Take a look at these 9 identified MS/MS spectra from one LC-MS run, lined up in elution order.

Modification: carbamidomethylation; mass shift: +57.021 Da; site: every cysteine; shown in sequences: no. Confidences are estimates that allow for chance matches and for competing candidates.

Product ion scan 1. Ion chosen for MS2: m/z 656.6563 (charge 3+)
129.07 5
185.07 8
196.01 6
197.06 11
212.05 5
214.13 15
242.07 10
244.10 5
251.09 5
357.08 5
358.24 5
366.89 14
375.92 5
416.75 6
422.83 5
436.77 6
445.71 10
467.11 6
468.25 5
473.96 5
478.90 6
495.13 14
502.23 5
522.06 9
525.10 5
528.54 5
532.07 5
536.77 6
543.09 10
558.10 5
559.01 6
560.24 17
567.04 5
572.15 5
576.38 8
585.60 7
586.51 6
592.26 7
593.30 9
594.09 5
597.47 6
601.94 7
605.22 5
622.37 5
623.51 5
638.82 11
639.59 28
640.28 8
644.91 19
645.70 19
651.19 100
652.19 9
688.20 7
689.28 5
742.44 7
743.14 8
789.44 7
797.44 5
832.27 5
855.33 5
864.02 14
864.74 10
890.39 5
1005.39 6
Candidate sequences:
- QIDQHQVNDTTQQERK 0.99
Elemental formula: C79H130N28O31
Monoisotopic mass: 1966.9457 Da
Precursor mass error: +0.7 ppm
Explained intensity: 20%
Backbone bonds with an ion: 7 of 15
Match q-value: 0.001
Taxon: Saccharomyces cerevisiae
Matched peaks:
129.07 5 y1-H2O+
185.07 8 unassigned
196.01 6 unassigned
197.06 11 unassigned
212.05 5 unassigned
214.13 15 a2+
242.07 10 b2+
244.10 5 unassigned
251.09 5 unassigned
357.08 5 b3+
358.24 5 unassigned
366.89 14 b6-H2O++
375.92 5 unassigned
416.75 6 unassigned
422.83 5 unassigned
436.77 6 unassigned
445.71 10 y7++
467.11 6 unassigned
468.25 5 unassigned
473.96 5 unassigned
478.90 6 unassigned
495.13 14 unassigned
502.23 5 unassigned
522.06 9 unassigned
525.10 5 unassigned
528.54 5 unassigned
532.07 5 unassigned
536.77 6 unassigned
543.09 10 unassigned
558.10 5 unassigned
559.01 6 unassigned
560.24 17 y4+ or y9++
567.04 5 unassigned
572.15 5 unassigned
576.38 8 unassigned
585.60 7 unassigned
586.51 6 unassigned
592.26 7 unassigned
593.30 9 unassigned
594.09 5 unassigned
597.47 6 unassigned
601.94 7 unassigned
605.22 5 unassigned
622.37 5 b5+
623.51 5 unassigned
638.82 11 unassigned
639.59 28 unassigned
640.28 8 unassigned
644.91 19 unassigned
645.70 19 unassigned
651.19 100 unassigned
652.19 9 unassigned
688.20 7 unassigned
689.28 5 unassigned
742.44 7 y12++
743.14 8 unassigned
789.44 7 y6+
797.44 5 unassigned
832.27 5 unassigned
855.33 5 unassigned
864.02 14 y14++
864.74 10 unassigned
890.39 5 y7+
1005.39 6 y8+

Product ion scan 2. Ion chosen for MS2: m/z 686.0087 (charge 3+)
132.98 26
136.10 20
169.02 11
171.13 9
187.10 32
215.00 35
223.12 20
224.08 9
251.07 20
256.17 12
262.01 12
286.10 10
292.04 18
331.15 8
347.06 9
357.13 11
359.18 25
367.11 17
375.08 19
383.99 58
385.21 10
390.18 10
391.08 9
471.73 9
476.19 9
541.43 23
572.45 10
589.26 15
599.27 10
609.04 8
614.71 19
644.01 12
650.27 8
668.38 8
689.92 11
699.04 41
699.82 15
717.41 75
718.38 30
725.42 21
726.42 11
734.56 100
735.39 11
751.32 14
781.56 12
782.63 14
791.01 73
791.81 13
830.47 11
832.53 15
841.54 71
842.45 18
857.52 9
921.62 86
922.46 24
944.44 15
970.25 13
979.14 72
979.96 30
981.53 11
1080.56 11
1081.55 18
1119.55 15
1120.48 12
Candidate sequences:
- VDCTLATVDHNIPTESRK 0.99
Elemental formula: C85H142N26O31S
Monoisotopic mass: 2055.0055 Da
Precursor mass error: -0.6 ppm
Explained intensity: 56%
Backbone bonds with an ion: 12 of 17
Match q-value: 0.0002
Taxon: Saccharomyces cerevisiae
Matched peaks:
132.98 26 unassigned
136.10 20 unassigned
169.02 11 unassigned
171.13 9 unassigned
187.10 32 a2+
215.00 35 b2+
223.12 20 unassigned
224.08 9 unassigned
251.07 20 unassigned
256.17 12 unassigned
262.01 12 unassigned
286.10 10 unassigned
292.04 18 unassigned
331.15 8 unassigned
347.06 9 a3+
357.13 11 b3-H2O+
359.18 25 y6++
367.11 17 unassigned
375.08 19 b3+
383.99 58 unassigned
385.21 10 unassigned
390.18 10 y3+
391.08 9 unassigned
471.73 9 unassigned
476.19 9 b4+
541.43 23 y9++
572.45 10 unassigned
589.26 15 b5+
599.27 10 y10++
609.04 8 unassigned
614.71 19 unassigned
644.01 12 unassigned
650.27 8 unassigned
668.38 8 unassigned
689.92 11 unassigned
699.04 41 y12++
699.82 15 unassigned
717.41 75 y6+
718.38 30 y6+ 13C
725.42 21 unassigned
726.42 11 unassigned
734.56 100 y13++
735.39 11 unassigned
751.32 14 unassigned
781.56 12 unassigned
782.63 14 unassigned
791.01 73 y14++
791.81 13 unassigned
830.47 11 y7+
832.53 15 unassigned
841.54 71 y15++
842.45 18 unassigned
857.52 9 unassigned
921.62 86 y16++
922.46 24 unassigned
944.44 15 y8+
970.25 13 unassigned
979.14 72 y17++
979.96 30 unassigned
981.53 11 unassigned
1080.56 11 unassigned
1081.55 18 y9+
1119.55 15 unassigned
1120.48 12 unassigned

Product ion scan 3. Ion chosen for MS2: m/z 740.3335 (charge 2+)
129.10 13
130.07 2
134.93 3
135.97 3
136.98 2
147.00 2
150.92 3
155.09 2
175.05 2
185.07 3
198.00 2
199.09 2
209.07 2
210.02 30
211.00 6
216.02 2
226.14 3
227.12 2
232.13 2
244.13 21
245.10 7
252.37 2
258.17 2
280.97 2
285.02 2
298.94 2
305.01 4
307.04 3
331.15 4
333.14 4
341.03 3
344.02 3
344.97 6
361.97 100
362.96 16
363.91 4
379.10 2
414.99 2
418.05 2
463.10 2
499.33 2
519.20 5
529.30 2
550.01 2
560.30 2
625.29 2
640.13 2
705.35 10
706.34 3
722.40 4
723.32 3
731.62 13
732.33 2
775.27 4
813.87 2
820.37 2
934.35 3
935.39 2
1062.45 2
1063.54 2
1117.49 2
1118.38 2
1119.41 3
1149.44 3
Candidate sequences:
- KSDSQNDWWTGR 0.90
Elemental formula: C63H90N20O22
Monoisotopic mass: 1478.6539 Da
Precursor mass error: -1.0 ppm
Explained intensity: 20%
Backbone bonds with an ion: 10 of 11
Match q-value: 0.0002
Matched peaks:
129.10 13 unassigned
130.07 2 unassigned
134.93 3 unassigned
135.97 3 unassigned
136.98 2 unassigned
147.00 2 unassigned
150.92 3 unassigned
155.09 2 unassigned
175.05 2 y1+
185.07 3 unassigned
198.00 2 unassigned
199.09 2 b2-NH3+
209.07 2 unassigned
210.02 30 unassigned
211.00 6 unassigned
216.02 2 b2+
226.14 3 unassigned
227.12 2 unassigned
232.13 2 y2+
244.13 21 unassigned
245.10 7 unassigned
252.37 2 unassigned
258.17 2 unassigned
280.97 2 unassigned
285.02 2 unassigned
298.94 2 unassigned
305.01 4 unassigned
307.04 3 unassigned
331.15 4 b3+
333.14 4 y3+
341.03 3 unassigned
344.02 3 unassigned
344.97 6 unassigned
361.97 100 unassigned
362.96 16 unassigned
363.91 4 unassigned
379.10 2 unassigned
414.99 2 unassigned
418.05 2 b4+
463.10 2 unassigned
499.33 2 unassigned
519.20 5 y4+
529.30 2 unassigned
550.01 2 unassigned
560.30 2 unassigned
625.29 2 unassigned
640.13 2 unassigned
705.35 10 y5+
706.34 3 y5+ 13C
722.40 4 unassigned
723.32 3 unassigned
731.62 13 prec-H2O++
732.33 2 unassigned
775.27 4 b7+
813.87 2 unassigned
820.37 2 y6+
934.35 3 y7+
935.39 2 y7+ 13C
1062.45 2 y8+
1063.54 2 y8+ 13C
1117.49 2 unassigned
1118.38 2 unassigned
1119.41 3 a9+
1149.44 3 y9+

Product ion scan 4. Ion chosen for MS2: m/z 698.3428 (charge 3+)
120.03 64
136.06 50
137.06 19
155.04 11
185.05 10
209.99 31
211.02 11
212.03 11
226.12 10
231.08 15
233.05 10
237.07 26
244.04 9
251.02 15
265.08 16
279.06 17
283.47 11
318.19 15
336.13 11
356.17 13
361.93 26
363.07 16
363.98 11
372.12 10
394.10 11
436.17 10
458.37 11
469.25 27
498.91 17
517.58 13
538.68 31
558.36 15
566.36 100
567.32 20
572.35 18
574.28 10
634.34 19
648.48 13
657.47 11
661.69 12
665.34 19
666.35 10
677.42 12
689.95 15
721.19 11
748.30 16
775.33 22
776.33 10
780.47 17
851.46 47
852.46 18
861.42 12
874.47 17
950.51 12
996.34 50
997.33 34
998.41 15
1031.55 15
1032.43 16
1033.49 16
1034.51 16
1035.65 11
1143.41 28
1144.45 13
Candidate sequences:
- RAQYDSCDFVADVPPPKK 0.98
Elemental formula: C92H141N25O29S
Monoisotopic mass: 2092.0048 Da
Precursor mass error: +0.9 ppm
Explained intensity: 49%
Backbone bonds with an ion: 10 of 17
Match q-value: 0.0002
Taxon: Saccharomyces cerevisiae
Matched peaks:
120.03 64 Imm-F
136.06 50 Imm-Y
137.06 19 unassigned
155.04 11 unassigned
185.05 10 unassigned
209.99 31 unassigned
211.02 11 unassigned
212.03 11 unassigned
226.12 10 unassigned
231.08 15 unassigned
233.05 10 unassigned
237.07 26 unassigned
244.04 9 unassigned
251.02 15 unassigned
265.08 16 unassigned
279.06 17 unassigned
283.47 11 unassigned
318.19 15 unassigned
336.13 11 unassigned
356.17 13 b3+
361.93 26 unassigned
363.07 16 unassigned
363.98 11 unassigned
372.12 10 y3+
394.10 11 unassigned
436.17 10 unassigned
458.37 11 unassigned
469.25 27 y4+
498.91 17 b8++
517.58 13 unassigned
538.68 31 unassigned
558.36 15 unassigned
566.36 100 y5+
567.32 20 y5+ 13C
572.35 18 b9++
574.28 10 unassigned
634.34 19 b5+
648.48 13 unassigned
657.47 11 b11++
661.69 12 unassigned
665.34 19 y6+
666.35 10 y6+ 13C
677.42 12 unassigned
689.95 15 unassigned
721.19 11 unassigned
748.30 16 unassigned
775.33 22 unassigned
776.33 10 unassigned
780.47 17 y7+
851.46 47 y8+
852.46 18 y8+ 13C
861.42 12 b15++
874.47 17 unassigned
950.51 12 y9+
996.34 50 b8+
997.33 34 b8+ 13C
998.41 15 unassigned
1031.55 15 unassigned
1032.43 16 unassigned
1033.49 16 unassigned
1034.51 16 unassigned
1035.65 11 unassigned
1143.41 28 b9+
1144.45 13 b9+ 13C

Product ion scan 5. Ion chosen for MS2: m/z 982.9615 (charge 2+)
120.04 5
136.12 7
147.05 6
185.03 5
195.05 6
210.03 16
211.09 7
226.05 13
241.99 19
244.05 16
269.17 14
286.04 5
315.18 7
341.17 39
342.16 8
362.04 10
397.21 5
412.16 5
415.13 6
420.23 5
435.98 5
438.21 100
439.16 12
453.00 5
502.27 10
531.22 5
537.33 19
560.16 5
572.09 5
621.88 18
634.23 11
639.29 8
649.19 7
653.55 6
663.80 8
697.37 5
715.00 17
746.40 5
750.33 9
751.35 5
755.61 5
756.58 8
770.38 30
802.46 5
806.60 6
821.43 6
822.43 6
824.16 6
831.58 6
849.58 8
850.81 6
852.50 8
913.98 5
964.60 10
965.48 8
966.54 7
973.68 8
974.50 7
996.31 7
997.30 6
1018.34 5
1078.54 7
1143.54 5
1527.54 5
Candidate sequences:
- RAQYDSCDFVADVPPPK 0.99
Elemental formula: C86H129N23O28S
Monoisotopic mass: 1963.9098 Da
Precursor mass error: -0.7 ppm
Explained intensity: 49%
Backbone bonds with an ion: 9 of 16
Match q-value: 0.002
Taxon: Saccharomyces cerevisiae
Matched peaks:
120.04 5 Imm-F
136.12 7 Imm-Y
147.05 6 y1+
185.03 5 unassigned
195.05 6 unassigned
210.03 16 b2-H2O+
211.09 7 unassigned
226.05 13 y2-H2O+
241.99 19 unassigned
244.05 16 y2+
269.17 14 unassigned
286.04 5 unassigned
315.18 7 unassigned
341.17 39 y3+
342.16 8 unassigned
362.04 10 unassigned
397.21 5 unassigned
412.16 5 unassigned
415.13 6 unassigned
420.23 5 y4-H2O+
435.98 5 unassigned
438.21 100 y4+
439.16 12 y4+ 13C
453.00 5 unassigned
502.27 10 b4-NH3+
531.22 5 unassigned
537.33 19 y5+
560.16 5 unassigned
572.09 5 unassigned
621.88 18 b10++
634.23 11 b5+
639.29 8 unassigned
649.19 7 unassigned
653.55 6 unassigned
663.80 8 unassigned
697.37 5 unassigned
715.00 17 y13-H2O++ or b12++
746.40 5 unassigned
750.33 9 unassigned
751.35 5 unassigned
755.61 5 unassigned
756.58 8 unassigned
770.38 30 unassigned
802.46 5 unassigned
806.60 6 unassigned
821.43 6 unassigned
822.43 6 unassigned
824.16 6 unassigned
831.58 6 unassigned
849.58 8 unassigned
850.81 6 unassigned
852.50 8 b15-H2O++
913.98 5 unassigned
964.60 10 unassigned
965.48 8 unassigned
966.54 7 unassigned
973.68 8 unassigned
974.50 7 unassigned
996.31 7 b8+
997.30 6 unassigned
1018.34 5 unassigned
1078.54 7 unassigned
1143.54 5 b9+
1527.54 5 b13+

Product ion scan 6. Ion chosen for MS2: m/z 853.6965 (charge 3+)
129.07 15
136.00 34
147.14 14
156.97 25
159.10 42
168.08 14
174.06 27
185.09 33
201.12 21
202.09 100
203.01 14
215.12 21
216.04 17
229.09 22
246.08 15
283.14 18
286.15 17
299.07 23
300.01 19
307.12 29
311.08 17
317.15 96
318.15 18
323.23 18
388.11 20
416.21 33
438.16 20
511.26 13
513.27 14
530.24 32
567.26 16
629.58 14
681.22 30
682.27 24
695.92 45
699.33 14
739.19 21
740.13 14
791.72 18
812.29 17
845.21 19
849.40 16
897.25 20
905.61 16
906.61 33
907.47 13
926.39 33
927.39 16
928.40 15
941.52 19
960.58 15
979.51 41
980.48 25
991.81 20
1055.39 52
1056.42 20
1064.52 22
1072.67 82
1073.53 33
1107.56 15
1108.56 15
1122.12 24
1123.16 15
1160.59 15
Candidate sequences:
- NSDVWFLDHNYIENMNEMCK 0.99
Elemental formula: C110H159N29O36S3
Monoisotopic mass: 2558.0665 Da
Precursor mass error: +0.5 ppm
Explained intensity: 52%
Backbone bonds with an ion: 14 of 19
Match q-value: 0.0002
Taxon: Saccharomyces cerevisiae
Matched peaks:
129.07 15 y1-H2O+
136.00 34 Imm-Y
147.14 14 y1+
156.97 25 unassigned
159.10 42 Imm-W
168.08 14 unassigned
174.06 27 a2+
185.09 33 b2-NH3+
201.12 21 unassigned
202.09 100 b2+
203.01 14 unassigned
215.12 21 unassigned
216.04 17 unassigned
229.09 22 unassigned
246.08 15 unassigned
283.14 18 unassigned
286.15 17 unassigned
299.07 23 b3-H2O+
300.01 19 unassigned
307.12 29 y2+
311.08 17 unassigned
317.15 96 b3+
318.15 18 unassigned
323.23 18 unassigned
388.11 20 unassigned
416.21 33 b4+
438.16 20 y3+
511.26 13 unassigned
513.27 14 unassigned
530.24 32 unassigned
567.26 16 y4+
629.58 14 unassigned
681.22 30 y5+
682.27 24 unassigned
695.92 45 unassigned
699.33 14 unassigned
739.19 21 unassigned
740.13 14 unassigned
791.72 18 y12++
812.29 17 y6+
845.21 19 unassigned
849.40 16 y13++
897.25 20 unassigned
905.61 16 unassigned
906.61 33 unassigned
907.47 13 unassigned
926.39 33 y7+
927.39 16 y7+ 13C
928.40 15 unassigned
941.52 19 unassigned
960.58 15 unassigned
979.51 41 y15++
980.48 25 unassigned
991.81 20 unassigned
1055.39 52 y8+
1056.42 20 y8+ 13C
1064.52 22 unassigned
1072.67 82 y16++
1073.53 33 unassigned
1107.56 15 unassigned
1108.56 15 unassigned
1122.12 24 y17++
1123.16 15 unassigned
1160.59 15 unassigned

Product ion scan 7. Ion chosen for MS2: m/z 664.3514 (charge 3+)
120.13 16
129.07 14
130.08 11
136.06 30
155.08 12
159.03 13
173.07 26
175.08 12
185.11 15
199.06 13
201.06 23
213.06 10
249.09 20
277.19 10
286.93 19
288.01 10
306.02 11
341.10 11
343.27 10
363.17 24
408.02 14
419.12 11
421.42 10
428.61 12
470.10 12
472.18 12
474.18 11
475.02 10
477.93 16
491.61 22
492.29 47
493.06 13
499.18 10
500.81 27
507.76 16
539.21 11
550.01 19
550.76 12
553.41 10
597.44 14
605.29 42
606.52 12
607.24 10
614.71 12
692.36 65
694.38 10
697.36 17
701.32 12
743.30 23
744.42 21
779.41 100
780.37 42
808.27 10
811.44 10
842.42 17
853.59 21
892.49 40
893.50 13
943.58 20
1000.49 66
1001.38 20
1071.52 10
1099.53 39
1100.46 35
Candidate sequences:
- DGLSDRVVTGVLSSLETSR 0.99
Elemental formula: C82H143N25O32
Monoisotopic mass: 1990.0331 Da
Precursor mass error: -0.4 ppm
Explained intensity: 55%
Backbone bonds with an ion: 13 of 18
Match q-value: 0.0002
Taxon: Saccharomyces cerevisiae
Matched peaks:
120.13 16 unassigned
129.07 14 unassigned
130.08 11 unassigned
136.06 30 unassigned
155.08 12 b2-H2O+
159.03 13 unassigned
173.07 26 b2+
175.08 12 y1+
185.11 15 unassigned
199.06 13 unassigned
201.06 23 unassigned
213.06 10 unassigned
249.09 20 unassigned
277.19 10 unassigned
286.93 19 unassigned
288.01 10 unassigned
306.02 11 unassigned
341.10 11 unassigned
343.27 10 unassigned
363.17 24 y3+
408.02 14 unassigned
419.12 11 unassigned
421.42 10 unassigned
428.61 12 unassigned
470.10 12 unassigned
472.18 12 b9++
474.18 11 y4-H2O+
475.02 10 unassigned
477.93 16 unassigned
491.61 22 unassigned
492.29 47 y4+
493.06 13 unassigned
499.18 10 unassigned
500.81 27 b10++
507.76 16 unassigned
539.21 11 unassigned
550.01 19 unassigned
550.76 12 b11++
553.41 10 unassigned
597.44 14 unassigned
605.29 42 y5+
606.52 12 unassigned
607.24 10 y17+++ or b12++
614.71 12 unassigned
692.36 65 y6+
694.38 10 unassigned
697.36 17 unassigned
701.32 12 unassigned
743.30 23 b7+
744.42 21 unassigned
779.41 100 y7+
780.37 42 y7+ 13C
808.27 10 unassigned
811.44 10 unassigned
842.42 17 b8+
853.59 21 y16++
892.49 40 y8+
893.50 13 y8+ 13C
943.58 20 b9+
1000.49 66 b10+
1001.38 20 b10+ 13C
1071.52 10 unassigned
1099.53 39 b11+
1100.46 35 unassigned

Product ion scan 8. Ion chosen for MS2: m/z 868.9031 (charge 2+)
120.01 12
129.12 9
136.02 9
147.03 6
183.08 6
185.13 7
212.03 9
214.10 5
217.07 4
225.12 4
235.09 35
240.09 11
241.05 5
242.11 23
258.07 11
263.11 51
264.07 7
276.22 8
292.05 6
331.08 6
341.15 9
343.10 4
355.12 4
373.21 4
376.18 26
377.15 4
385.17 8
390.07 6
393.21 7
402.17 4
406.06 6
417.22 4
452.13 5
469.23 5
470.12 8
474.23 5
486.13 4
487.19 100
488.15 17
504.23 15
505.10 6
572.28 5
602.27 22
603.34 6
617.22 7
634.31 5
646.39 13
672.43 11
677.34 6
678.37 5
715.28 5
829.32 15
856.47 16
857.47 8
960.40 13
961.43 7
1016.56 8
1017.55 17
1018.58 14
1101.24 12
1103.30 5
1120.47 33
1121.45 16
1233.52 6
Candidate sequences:
- DFLQLCMNIDPNEK 0.99
Elemental formula: C74H117N19O25S2
Monoisotopic mass: 1735.7909 Da
Precursor mass error: +0.4 ppm
Explained intensity: 59%
Backbone bonds with an ion: 11 of 13
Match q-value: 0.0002
Taxon: Saccharomyces cerevisiae
Matched peaks:
120.01 12 Imm-F
129.12 9 y1-H2O+
136.02 9 unassigned
147.03 6 y1+
183.08 6 unassigned
185.13 7 unassigned
212.03 9 unassigned
214.10 5 unassigned
217.07 4 unassigned
225.12 4 unassigned
235.09 35 a2+
240.09 11 unassigned
241.05 5 unassigned
242.11 23 unassigned
258.07 11 y2-H2O+
263.11 51 b2+
264.07 7 unassigned
276.22 8 y2+
292.05 6 unassigned
331.08 6 unassigned
341.15 9 unassigned
343.10 4 unassigned
355.12 4 unassigned
373.21 4 y3-NH3+
376.18 26 b3+
377.15 4 b3+ 13C
385.17 8 unassigned
390.07 6 y3+
393.21 7 unassigned
402.17 4 unassigned
406.06 6 unassigned
417.22 4 unassigned
452.13 5 unassigned
469.23 5 y4-H2O+
470.12 8 y4-NH3+
474.23 5 unassigned
486.13 4 b4-H2O+
487.19 100 y4+ or b4-NH3+
488.15 17 unassigned
504.23 15 b4+
505.10 6 b4+ 13C
572.28 5 unassigned
602.27 22 y5+
603.34 6 y5+ 13C
617.22 7 unassigned
634.31 5 unassigned
646.39 13 unassigned
672.43 11 y11-H2O++
677.34 6 unassigned
678.37 5 unassigned
715.28 5 y6+
829.32 15 y7+
856.47 16 unassigned
857.47 8 unassigned
960.40 13 y8+
961.43 7 y8+ 13C
1016.56 8 unassigned
1017.55 17 unassigned
1018.58 14 unassigned
1101.24 12 unassigned
1103.30 5 unassigned
1120.47 33 y9+
1121.45 16 y9+ 13C
1233.52 6 unassigned

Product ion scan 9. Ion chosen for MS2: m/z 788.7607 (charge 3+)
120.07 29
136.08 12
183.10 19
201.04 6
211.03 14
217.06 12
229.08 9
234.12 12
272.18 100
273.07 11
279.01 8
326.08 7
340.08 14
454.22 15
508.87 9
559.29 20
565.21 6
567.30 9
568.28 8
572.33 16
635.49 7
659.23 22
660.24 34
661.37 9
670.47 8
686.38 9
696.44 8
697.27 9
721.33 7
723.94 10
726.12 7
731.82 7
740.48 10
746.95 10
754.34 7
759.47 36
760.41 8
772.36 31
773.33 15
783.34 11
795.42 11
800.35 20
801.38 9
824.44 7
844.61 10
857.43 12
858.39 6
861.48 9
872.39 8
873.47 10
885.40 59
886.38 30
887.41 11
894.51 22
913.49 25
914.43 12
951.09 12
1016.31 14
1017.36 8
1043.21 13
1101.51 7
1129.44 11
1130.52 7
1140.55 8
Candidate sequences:
- RNWSDIIPIENLLNNPQLSK 0.99
Elemental formula: C105H170N30O32
Monoisotopic mass: 2363.2597 Da
Precursor mass error: +0.2 ppm
Explained intensity: 37%
Backbone bonds with an ion: 12 of 19
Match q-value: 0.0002
Taxon: Saccharomyces cerevisiae
Matched peaks:
120.07 29 unassigned
136.08 12 b2++
183.10 19 unassigned
201.04 6 unassigned
211.03 14 unassigned
217.06 12 y2-NH3+
229.08 9 b3++
234.12 12 y2+
272.18 100 unassigned
273.07 11 unassigned
279.01 8 unassigned
326.08 7 unassigned
340.08 14 unassigned
454.22 15 unassigned
508.87 9 unassigned
559.29 20 unassigned
565.21 6 unassigned
567.30 9 unassigned
568.28 8 unassigned
572.33 16 y5+
635.49 7 y11++
659.23 22 b5+
660.24 34 unassigned
661.37 9 unassigned
670.47 8 unassigned
686.38 9 y6+
696.44 8 unassigned
697.27 9 unassigned
721.33 7 unassigned
723.94 10 unassigned
726.12 7 unassigned
731.82 7 unassigned
740.48 10 y13++
746.95 10 unassigned
754.34 7 b6-H2O+
759.47 36 unassigned
760.41 8 unassigned
772.36 31 b6+
773.33 15 b6+ 13C
783.34 11 unassigned
795.42 11 unassigned
800.35 20 y7+
801.38 9 y7+ 13C
824.44 7 unassigned
844.61 10 y15-H2O++
857.43 12 a7+
858.39 6 unassigned
861.48 9 unassigned
872.39 8 unassigned
873.47 10 unassigned
885.40 59 b7+
886.38 30 b7+ 13C
887.41 11 unassigned
894.51 22 unassigned
913.49 25 y8+
914.43 12 y8+ 13C
951.09 12 unassigned
1016.31 14 unassigned
1017.36 8 unassigned
1043.21 13 unassigned
1101.51 7 unassigned
1129.44 11 unassigned
1130.52 7 unassigned
1140.55 8 y10+

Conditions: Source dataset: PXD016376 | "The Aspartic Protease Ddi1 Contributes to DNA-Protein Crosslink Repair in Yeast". Source species: Saccharomyces cerevisiae. The study asks whether the conserved aspartic protease Ddi1 helps repair DNA-protein crosslinks in budding yeast. Chromatin from yeast lacking WSS1 and DDI1, complemented with either wild-type DDI1 or the protease-dead ddi1-D220A and treated with hydroxyurea, was compared by SILAC proteomics. The digestion used trypsin. Data were collected with HCD fragmentation on Orbitrap Fusion. Low-resolution MS/MS; allow 0.5 m/z on fragment masses.